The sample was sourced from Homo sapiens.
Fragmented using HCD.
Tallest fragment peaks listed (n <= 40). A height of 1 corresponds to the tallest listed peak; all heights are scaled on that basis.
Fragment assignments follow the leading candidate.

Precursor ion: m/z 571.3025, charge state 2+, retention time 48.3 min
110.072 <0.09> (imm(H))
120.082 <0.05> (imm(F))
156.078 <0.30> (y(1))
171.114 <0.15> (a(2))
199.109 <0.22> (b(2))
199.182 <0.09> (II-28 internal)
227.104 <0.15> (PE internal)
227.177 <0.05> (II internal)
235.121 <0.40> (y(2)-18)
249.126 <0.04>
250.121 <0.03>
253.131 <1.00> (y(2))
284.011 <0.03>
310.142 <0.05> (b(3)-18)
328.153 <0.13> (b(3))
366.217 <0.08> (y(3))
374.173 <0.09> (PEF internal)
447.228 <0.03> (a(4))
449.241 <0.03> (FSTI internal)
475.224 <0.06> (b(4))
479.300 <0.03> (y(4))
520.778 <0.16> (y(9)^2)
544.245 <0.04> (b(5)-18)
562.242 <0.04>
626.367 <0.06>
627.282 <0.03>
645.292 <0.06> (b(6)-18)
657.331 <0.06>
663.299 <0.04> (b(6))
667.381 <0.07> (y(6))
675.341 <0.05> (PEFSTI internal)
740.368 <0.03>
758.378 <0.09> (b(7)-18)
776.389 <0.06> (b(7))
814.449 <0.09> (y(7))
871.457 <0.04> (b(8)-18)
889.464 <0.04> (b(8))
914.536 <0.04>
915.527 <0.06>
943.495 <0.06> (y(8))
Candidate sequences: {"TPEFSTIIPH": "99%"}
Molecular formula: C53H80N12O16 | Mass error: +7.8 ppm | Intensity explained: 90% | Neutral mass: 1140.590 Da | Stretches of unproven order: S5-T6